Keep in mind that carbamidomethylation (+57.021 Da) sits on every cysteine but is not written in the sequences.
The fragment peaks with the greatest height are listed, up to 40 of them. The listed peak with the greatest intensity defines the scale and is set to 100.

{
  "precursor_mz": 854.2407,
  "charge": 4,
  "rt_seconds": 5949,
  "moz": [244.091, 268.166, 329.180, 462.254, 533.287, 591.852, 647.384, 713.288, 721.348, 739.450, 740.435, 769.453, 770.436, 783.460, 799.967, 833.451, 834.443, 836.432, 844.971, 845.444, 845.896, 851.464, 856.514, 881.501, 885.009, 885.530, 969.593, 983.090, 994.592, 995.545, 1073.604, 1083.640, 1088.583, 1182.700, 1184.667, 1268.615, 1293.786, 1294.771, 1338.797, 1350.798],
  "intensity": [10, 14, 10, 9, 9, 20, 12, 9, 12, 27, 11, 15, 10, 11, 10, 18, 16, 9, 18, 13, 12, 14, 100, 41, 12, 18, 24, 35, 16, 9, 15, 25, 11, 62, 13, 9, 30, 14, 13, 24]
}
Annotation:
- y11, 1182.700
- y19²⁺, 983.090
- y7, 739.450
- y11²⁺, 591.852
- b10, 1073.604
- internal-PVA, 268.166
- y13, 1338.797
- y15²⁺, 799.967
Sequence: VLGKYVNLEGFTQPVAVFLGVPFAKPPLGSLR
Reliability: 0.60
Not ruled out: -
Neutral mass: 3412.934 Da

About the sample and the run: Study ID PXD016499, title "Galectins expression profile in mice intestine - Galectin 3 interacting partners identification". The biological source of the sample is Mus musculus. The sample: strain: C57BL/6; material: jejunum enterocytes. Digestion: trypsin. Ions fragmented via HCD.